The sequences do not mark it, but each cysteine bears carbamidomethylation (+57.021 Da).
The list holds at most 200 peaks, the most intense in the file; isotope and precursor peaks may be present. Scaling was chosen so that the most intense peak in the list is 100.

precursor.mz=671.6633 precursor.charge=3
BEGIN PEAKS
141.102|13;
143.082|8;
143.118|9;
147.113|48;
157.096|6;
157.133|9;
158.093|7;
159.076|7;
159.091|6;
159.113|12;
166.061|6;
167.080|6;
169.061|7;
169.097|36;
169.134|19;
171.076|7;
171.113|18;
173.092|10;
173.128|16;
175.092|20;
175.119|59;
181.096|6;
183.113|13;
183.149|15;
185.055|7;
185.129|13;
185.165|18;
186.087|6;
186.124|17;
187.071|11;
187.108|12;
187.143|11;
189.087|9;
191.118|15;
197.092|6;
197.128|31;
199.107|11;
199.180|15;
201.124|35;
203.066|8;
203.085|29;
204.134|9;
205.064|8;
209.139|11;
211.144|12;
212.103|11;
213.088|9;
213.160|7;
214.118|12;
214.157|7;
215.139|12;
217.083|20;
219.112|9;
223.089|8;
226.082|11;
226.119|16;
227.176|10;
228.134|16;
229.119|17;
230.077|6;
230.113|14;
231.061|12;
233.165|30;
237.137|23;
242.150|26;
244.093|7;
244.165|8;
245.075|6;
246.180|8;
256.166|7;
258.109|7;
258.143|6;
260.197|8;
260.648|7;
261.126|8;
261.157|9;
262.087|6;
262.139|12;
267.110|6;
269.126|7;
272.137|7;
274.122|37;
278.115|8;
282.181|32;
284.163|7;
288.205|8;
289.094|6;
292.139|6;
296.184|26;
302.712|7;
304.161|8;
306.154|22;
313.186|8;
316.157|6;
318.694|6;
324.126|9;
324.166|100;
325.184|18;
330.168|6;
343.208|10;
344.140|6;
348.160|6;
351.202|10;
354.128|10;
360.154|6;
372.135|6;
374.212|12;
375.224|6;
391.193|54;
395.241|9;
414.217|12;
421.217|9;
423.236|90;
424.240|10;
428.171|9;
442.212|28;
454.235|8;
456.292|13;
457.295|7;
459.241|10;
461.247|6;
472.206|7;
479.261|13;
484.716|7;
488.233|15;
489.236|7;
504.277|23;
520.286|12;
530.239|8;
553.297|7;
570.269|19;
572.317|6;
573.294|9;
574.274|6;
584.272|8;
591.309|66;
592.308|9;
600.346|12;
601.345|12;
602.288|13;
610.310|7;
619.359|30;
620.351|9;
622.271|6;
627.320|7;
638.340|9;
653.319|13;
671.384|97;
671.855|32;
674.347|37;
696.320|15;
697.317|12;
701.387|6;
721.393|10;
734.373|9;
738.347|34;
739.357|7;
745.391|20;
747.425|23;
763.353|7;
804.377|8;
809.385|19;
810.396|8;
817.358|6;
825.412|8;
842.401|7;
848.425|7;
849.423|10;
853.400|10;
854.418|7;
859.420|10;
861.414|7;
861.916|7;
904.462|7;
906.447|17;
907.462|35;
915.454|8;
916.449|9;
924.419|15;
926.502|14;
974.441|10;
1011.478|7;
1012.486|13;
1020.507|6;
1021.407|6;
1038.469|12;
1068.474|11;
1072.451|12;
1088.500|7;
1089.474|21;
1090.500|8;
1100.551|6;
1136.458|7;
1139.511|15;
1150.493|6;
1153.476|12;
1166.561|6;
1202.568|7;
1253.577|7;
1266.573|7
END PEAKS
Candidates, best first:
* SVHVPVQLDDNAM[Oxidation]SISER: 0.99
PTMs: oxidation on M13 | Formula: C83H137N25O31S | Error: +2.4 ppm | Backbone bonds with an ion: 14 of 17 | Species: Caenorhabditis elegans | Stretches of unproven order: S1-V2, D9-N11
Peak labels: 175.119 y1 +R, 304.161 y2 +E, 391.193 y3 +S, 504.277 y4 +I, 591.309 y5 +S, 738.347 y6 +M[Oxidation], 809.385 y7 +A, 1153.476 y10 +DDN, 1266.573 y11 +L, 187.108 b2 +SV, 324.166 b3 +H, 423.236 b4 +V, 520.286 b5 +P, 260.648 b5++, 619.359 b6 +V, 747.425 b7 +Q, 374.212 b7++, 158.093 y1-NH3, 573.294 y5-H2O, 674.347 y6-CH4SO, 1089.474 y10-CH4SO, 1136.458 y10-NH3, 1202.568 y11-CH4SO, 169.097 b2-H2O, 306.154 b3-H2O, 479.261 b9-H2O++, 159.113 a2, 395.241 a4, 325.184 int PVQ, 330.168 int ISE, 348.160 int M[Oxidation]SI, 472.206 int QLDD, 553.297 int PVQLD, 424.240 b4 isotope, 592.308 y5 isotope

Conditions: Species listed for the study: Caenorhabditis elegans and Homo sapiens. Digested with trypsin. Tandem mass spectra were obtained on Q Exactive HF by means of HCD fragmentation.